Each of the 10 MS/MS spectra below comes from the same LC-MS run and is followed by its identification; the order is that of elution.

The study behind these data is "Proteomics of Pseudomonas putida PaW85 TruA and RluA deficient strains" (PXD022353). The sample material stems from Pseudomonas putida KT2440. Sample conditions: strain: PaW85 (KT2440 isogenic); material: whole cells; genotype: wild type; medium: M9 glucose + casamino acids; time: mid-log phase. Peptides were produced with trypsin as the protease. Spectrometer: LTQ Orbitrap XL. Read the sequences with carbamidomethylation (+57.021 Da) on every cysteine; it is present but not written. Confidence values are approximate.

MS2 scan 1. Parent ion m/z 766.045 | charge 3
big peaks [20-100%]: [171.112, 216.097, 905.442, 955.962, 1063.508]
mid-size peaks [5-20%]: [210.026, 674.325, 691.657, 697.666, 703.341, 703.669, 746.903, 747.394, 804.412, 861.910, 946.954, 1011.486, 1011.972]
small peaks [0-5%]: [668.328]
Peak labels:
668.328	y6
746.903	y13++
804.412	y14++
905.442	y16++
955.962	y17++
1063.508	y19++
171.112	b2
946.954	y17-H2O++
1011.486	y18-NH3++
216.097	internal SQ
Top candidate: GLSQTSDDGHLNFKKGETFSK
Certainty: probable, 90%
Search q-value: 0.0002 | From protein: Adhesin (PP_0765, Q88PT3) | Precursor neutral mass: 2295.113 Da

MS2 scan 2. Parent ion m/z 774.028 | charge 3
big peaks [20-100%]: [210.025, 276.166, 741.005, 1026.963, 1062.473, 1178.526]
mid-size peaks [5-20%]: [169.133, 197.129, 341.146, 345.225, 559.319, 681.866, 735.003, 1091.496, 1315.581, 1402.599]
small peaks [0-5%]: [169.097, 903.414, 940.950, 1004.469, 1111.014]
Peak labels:
276.166	y2
903.414	y7
1004.469	y8
1091.496	y9
1178.526	y10
1315.581	y11
1402.599	y12
940.950	y16++
1026.963	y18++
1062.473	y19++
1111.014	y20++
741.005	y20+++
197.129	b2
169.133	a2
169.097	internal PA
341.146	internal PAGD
Top candidate: VPAGDTYTISHSSTSYVYDTR
Certainty: confident, 99%
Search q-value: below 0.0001 | From protein: Cytochrome oxidase biogenesis protein (PP_2379, Q88KB1) | Precursor neutral mass: 2319.062 Da

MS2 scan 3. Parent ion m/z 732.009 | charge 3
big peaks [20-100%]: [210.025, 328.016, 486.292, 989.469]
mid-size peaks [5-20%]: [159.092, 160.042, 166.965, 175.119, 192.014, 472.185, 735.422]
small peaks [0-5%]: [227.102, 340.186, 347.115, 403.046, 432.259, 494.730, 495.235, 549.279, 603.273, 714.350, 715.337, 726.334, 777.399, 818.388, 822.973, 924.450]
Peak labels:
175.119	y1
549.279	y5
777.399	y7
989.469	y9
495.235	y9++
818.388	y15++
924.450	y17++
347.115	b2
603.273	b10++
726.334	p-NH3+++
159.092	immonium W
Top candidate: WCLVHATHAEPDEVTAMAR
Certainty: probable, 90%
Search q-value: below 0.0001 | From protein: Formimidoylglutamate deiminase (hutF, Q88CZ3) | Precursor neutral mass: 2193.005 Da

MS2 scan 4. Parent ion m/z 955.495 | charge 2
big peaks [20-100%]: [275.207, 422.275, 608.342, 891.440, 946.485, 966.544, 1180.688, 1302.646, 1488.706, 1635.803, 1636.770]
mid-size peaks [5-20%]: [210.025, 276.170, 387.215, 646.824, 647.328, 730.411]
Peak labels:
275.207	y2
422.275	y3
608.342	y5
387.215	b3
730.411	b6
1302.646	b12
1488.706	b14
946.485	p-H2O++
276.170	internal FK
Top candidate: VMRPFVEGSIADADFKK
Certainty: probable, 90%
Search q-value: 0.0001 | From protein: Threonine synthase (thrC, Q88MU7) | Precursor neutral mass: 1908.975 Da

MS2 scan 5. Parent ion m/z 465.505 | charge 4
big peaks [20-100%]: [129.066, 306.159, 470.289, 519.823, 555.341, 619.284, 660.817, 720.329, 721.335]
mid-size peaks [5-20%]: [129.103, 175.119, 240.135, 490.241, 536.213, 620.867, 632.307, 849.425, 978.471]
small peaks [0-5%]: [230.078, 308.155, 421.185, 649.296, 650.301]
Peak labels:
175.119	y1
470.289	y8++
519.823	y9++
555.341	y10++
620.867	y11++
490.241	b4
619.284	b5
Top candidate: REGFEMAVGRPEVIIR
Certainty: probable, 90%
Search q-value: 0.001 | From protein: Large ribosomal subunit assembly factor BipA (typA, Q88CY5) | Precursor neutral mass: 1857.991 Da
Further peaks fit a co-eluting peptide: AGGDIEKAIDDMR (3+, m/z 464.23): b2 129.066, y2 306.159, y3 421.185, y4 536.213, y5 649.296, y6 720.329

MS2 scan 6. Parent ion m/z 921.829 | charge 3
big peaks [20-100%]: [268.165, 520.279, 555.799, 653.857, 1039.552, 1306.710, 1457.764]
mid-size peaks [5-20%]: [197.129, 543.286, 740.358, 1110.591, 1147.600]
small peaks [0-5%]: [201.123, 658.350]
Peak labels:
543.286	y5
1039.552	y10
520.279	y10++
1110.591	y11
555.799	y11++
1306.710	y13
653.857	y13++
201.123	b2
1147.600	b11
658.350	b13++
1457.764	b15
197.129	internal PV
268.165	internal APV
Top candidate: SLVSLFAGKDEPAAAPVAPAAEKPAAER
Certainty: probable, 90%
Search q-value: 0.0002 | From protein: Ribonuclease E (rne, Q88LM4) | Precursor neutral mass: 2762.465 Da

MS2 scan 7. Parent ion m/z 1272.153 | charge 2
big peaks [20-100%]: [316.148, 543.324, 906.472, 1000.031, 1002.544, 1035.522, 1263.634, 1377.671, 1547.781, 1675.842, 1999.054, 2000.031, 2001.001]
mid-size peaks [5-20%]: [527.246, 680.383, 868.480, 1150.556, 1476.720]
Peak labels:
543.324	y5
680.383	y6
906.472	y8
1035.522	y9
1150.556	y10
1263.634	y11
1377.671	y12
1476.720	y13
1547.781	y14
1675.842	y15
1999.054	y18
1000.031	y18++
316.148	b3
868.480	b8
2001.001	b18
527.246	b5-H2O
Top candidate: TDVTQPLIQAVNLDEPEHPALSR
Certainty: confident, 99%
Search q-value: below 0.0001 | From protein: PasA protein (PP_2140, Q88KZ8) | Precursor neutral mass: 2542.291 Da

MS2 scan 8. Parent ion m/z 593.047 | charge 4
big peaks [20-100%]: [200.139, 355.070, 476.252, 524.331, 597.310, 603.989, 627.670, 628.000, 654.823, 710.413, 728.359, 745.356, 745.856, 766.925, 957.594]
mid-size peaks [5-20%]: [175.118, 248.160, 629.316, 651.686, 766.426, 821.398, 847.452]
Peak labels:
175.118	y1
524.331	y4
710.413	y5
597.310	y10++
654.823	y11++
728.359	y12++
821.398	y13++
629.316	b6
Top candidate: IADTLDVWFDSGTTHWHVLR
Certainty: probable, 90%
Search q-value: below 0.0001 | From protein: Isoleucine--tRNA ligase (ileS, Q88Q92) | Precursor neutral mass: 2368.159 Da

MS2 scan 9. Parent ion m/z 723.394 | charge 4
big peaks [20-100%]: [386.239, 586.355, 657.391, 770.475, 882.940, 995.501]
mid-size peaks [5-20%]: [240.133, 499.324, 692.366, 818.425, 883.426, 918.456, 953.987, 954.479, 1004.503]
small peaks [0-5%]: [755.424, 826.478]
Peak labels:
386.239	y4
499.324	y5
586.355	y6
657.391	y7
770.475	y8
755.424	b7
826.478	b8
818.425	b15++
882.940	b16++
918.456	b17++
953.987	b18++
1004.503	b19++
995.501	b19-H2O++
240.133	internal PAA
Top candidate: AIAEKIEAGKAYNFEEAATLLASLPAAK
Certainty: probable, 90%
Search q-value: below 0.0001 | From protein: Large ribosomal subunit protein uL1 (rplA, Q88QP4) | Precursor neutral mass: 2889.547 Da

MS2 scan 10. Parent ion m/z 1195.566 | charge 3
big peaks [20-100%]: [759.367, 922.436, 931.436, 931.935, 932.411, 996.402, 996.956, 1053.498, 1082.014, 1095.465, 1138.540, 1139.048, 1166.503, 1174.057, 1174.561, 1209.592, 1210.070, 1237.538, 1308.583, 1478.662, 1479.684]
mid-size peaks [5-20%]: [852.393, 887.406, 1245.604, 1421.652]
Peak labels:
996.402	y8
1095.465	y9
1166.503	y10
1237.538	y11
1308.583	y12
1421.652	y13
1478.662	y14
759.367	b14++
852.393	b15++
931.436	b17++
996.956	b18++
1053.498	b19++
1082.014	b20++
1138.540	b21++
1174.057	b22++
1209.592	b23++
931.935	y18-H2O++
932.411	y18-NH3++
1174.561	y22-NH3++
887.406	b16-NH3++
922.436	b17-H2O++
1139.048	b21++ iso1
Top candidate: AAFEHAQAHQQLANWSAMLGLAAAVSQDDTM[Oxidation]QR isolated at M+1
Certainty: probable, 90%
Precursor neutral mass: 3583.676 Da (M+1 peak)